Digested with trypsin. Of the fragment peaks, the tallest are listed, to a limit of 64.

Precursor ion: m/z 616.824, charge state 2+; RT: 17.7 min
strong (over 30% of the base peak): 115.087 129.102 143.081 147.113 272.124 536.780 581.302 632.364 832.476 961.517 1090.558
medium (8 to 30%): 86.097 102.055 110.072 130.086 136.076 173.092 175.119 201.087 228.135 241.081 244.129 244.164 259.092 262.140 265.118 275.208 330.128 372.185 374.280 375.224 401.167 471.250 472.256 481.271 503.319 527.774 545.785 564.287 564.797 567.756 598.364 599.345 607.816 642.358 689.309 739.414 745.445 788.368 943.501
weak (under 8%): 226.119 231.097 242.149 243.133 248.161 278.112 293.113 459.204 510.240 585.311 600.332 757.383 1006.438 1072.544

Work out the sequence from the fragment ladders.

The precursor's neutral mass is 1231.633 Da, given m/z 616.824 and charge 2+.

y series, read from the C-terminus, starting from water plus a proton (19.018):
y1 147.113: +128.095 = K
y2 275.208: +128.095 = K
y3 374.280: +99.072 = V
y4 503.319: +129.039 = E
y5 632.364: +129.045 = E
y6 745.445: +113.081 = L/I
y7 832.476: +87.031 = S
y8 961.517: +129.041 = E
y9 1090.558: +129.041 = E
The whole peptide (MH+) lies 142.08 above the last y ion, matching a gap consistent with A + A

We read the b series from the N-terminus, starting from a proton (1.007):
b2 143.081: +142.074 = a gap consistent with A + A
b3 272.124: +129.043 = E
b4 401.167: +129.043 = E

From these steps alone: {142.074}EESLEEVKK. L is written for L/I.

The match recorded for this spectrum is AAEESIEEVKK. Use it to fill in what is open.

AA weighs 142.074, for the gap of 142.074.
Peptide mass: 1231.630 Da (calculated).

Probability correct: 0.99
Ion assignments: 86.097 (imm(L/I)), 102.055 (imm(E)), 115.087 (a2), 129.102 (y1-H2O), 130.086 (y1-NH3), 143.081 (b2), 147.113 (y1), 173.092 (internal AE-CO), 201.087 (internal AE), 231.097 (internal EE-CO), 241.081 (internal EE-H2O), 243.133 (internal IE), 244.129 (a3), 259.092 (internal EE), 272.124 (b3), 275.208 (y2), 330.128 (internal AEE), 374.280 (y3), 401.167 (b4), 472.256 (y8-H2O++), 503.319 (y4), 536.780 (y9-H2O++), 545.785 (y9++), 581.302 (y10++), 607.816 (prec-H2O++), 632.364 (y5), 745.445 (y6), 832.476 (y7), 943.501 (y8-H2O), 961.517 (y8), 1072.544 (y9-H2O), 1090.558 (y9)